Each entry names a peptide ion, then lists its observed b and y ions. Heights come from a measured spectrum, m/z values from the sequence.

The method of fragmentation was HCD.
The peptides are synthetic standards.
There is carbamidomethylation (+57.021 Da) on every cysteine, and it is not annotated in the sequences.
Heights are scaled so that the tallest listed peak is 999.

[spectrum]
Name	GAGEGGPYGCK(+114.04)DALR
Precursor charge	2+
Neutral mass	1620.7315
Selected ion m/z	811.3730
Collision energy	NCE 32
129.066 -> 60 b2
175.119 -> 170 y1
186.087 -> 120 b3
288.203 -> 80 y2
315.130 -> 40 b4
359.240 -> 250 y3
372.151 -> 10 b5
429.173 -> 20 b6
467.232 -> 30 y7^2
474.267 -> 150 y4
548.764 -> 60 y8^2
597.290 -> 599 y9^2
625.801 -> 210 y10^2
654.312 -> 170 y11^2
689.289 -> 20 b8
716.405 -> 170 y5
718.833 -> 30 y12^2
747.344 -> 90 y13^2
782.862 -> 40 y14^2
876.436 -> 280 y6
933.457 -> 999 y7
1096.520 -> 300 y8
1193.573 -> 589 y9
1250.595 -> 240 y10
1263.506 -> 10 b12
1307.616 -> 460 y11
1436.659 -> 20 y12
1493.680 -> 30 y13

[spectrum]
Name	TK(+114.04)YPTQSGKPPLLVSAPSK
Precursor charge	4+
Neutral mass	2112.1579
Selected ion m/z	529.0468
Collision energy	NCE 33
147.113 -> 120 y1
234.145 -> 110 y2
245.137 -> 20 y5^2
294.671 -> 70 y6^2
302.658 -> 30 b4^2
331.198 -> 999 y3
344.193 -> 330 b2
353.182 -> 40 b5^2
401.544 -> 30 b10^3
402.235 -> 240 y4
456.282 -> 20 y9^2
489.267 -> 929 y5
504.808 -> 320 y10^2
507.256 -> 719 b3
553.285 -> 40 b9^2
588.335 -> 649 y6
597.366 -> 30 y12^2
601.812 -> 150 b10^2
604.309 -> 60 b4
640.882 -> 140 y13^2
650.338 -> 40 b11^2
701.419 -> 250 y7
704.912 -> 60 y14^2
705.357 -> 120 b5
706.880 -> 340 b12^2
755.435 -> 40 y15^2
763.422 -> 160 b13^2
833.415 -> 40 b6
911.556 -> 120 y9
920.447 -> 20 b7
1008.609 -> 420 y10
1105.564 -> 40 b9

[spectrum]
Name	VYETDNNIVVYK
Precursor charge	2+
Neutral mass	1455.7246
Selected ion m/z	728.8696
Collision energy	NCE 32
147.113 -> 470 y1
263.139 -> 999 b2
310.176 -> 599 y2
392.182 -> 120 b3
409.245 -> 490 y3
508.313 -> 519 y4
533.282 -> 60 y9^2
621.397 -> 60 y5
735.440 -> 130 y6
849.483 -> 210 y7
964.510 -> 589 y8
1048.495 -> 80 b9
1065.557 -> 749 y9
1194.600 -> 509 y10
1357.663 -> 60 y11

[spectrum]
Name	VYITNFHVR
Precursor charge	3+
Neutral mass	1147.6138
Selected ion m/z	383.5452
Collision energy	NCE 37
175.119 -> 350 y1
206.127 -> 60 y3^2
263.139 -> 50 b2
274.187 -> 220 y2
279.661 -> 50 y4^2
336.682 -> 30 y5^2
387.206 -> 50 y6^2
411.246 -> 330 y3
558.315 -> 400 y4
672.358 -> 490 y5
773.405 -> 999 y6
886.489 -> 90 y7

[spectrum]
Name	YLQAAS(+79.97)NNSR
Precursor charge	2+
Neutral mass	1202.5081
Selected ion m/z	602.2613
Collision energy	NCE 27
175.119 -> 330 y1
277.155 -> 679 b2
405.213 -> 619 b3
464.188 -> 619 y8^2
476.250 -> 130 b4
520.730 -> 260 y9^2
657.235 -> 410 y5
728.272 -> 230 y6
799.309 -> 999 y7

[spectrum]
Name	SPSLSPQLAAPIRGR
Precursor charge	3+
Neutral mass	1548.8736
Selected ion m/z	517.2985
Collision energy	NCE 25
185.092 -> 238 b2
272.124 -> 71 b3
385.208 -> 59 b4
427.272 -> 12 y8^2
472.240 -> 71 b5
491.301 -> 24 y9^2
539.828 -> 749 y10^2
583.344 -> 975 y11^2
639.886 -> 357 y12^2
683.402 -> 999 y13^2
688.388 -> 24 b14^2
731.928 -> 48 y14^2

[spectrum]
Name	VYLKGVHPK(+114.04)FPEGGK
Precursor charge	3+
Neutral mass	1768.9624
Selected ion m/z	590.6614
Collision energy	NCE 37
147.113 -> 190 y1
204.134 -> 150 y2
261.156 -> 509 y3
263.139 -> 270 b2
376.223 -> 20 b3
390.198 -> 90 y4
487.251 -> 999 y5
555.788 -> 110 y9^2
561.340 -> 50 b5
605.322 -> 20 y10^2
633.833 -> 150 y11^2
634.320 -> 360 y6
660.408 -> 20 b6
697.881 -> 230 y12^2
754.423 -> 160 y13^2
755.414 -> 40 b12^2
797.467 -> 110 b7
835.954 -> 30 y14^2
876.457 -> 100 y7
973.510 -> 599 y8
1110.569 -> 40 y9
1209.637 -> 20 y10
1266.659 -> 70 y11

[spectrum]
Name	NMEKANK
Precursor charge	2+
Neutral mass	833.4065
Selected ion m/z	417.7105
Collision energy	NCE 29
147.113 -> 330 y1
246.091 -> 250 b2
261.156 -> 220 y2
332.193 -> 450 y3
360.689 -> 450 y6^2
375.133 -> 100 b3
460.288 -> 330 y4
574.265 -> 110 b5
589.330 -> 999 y5
720.371 -> 360 y6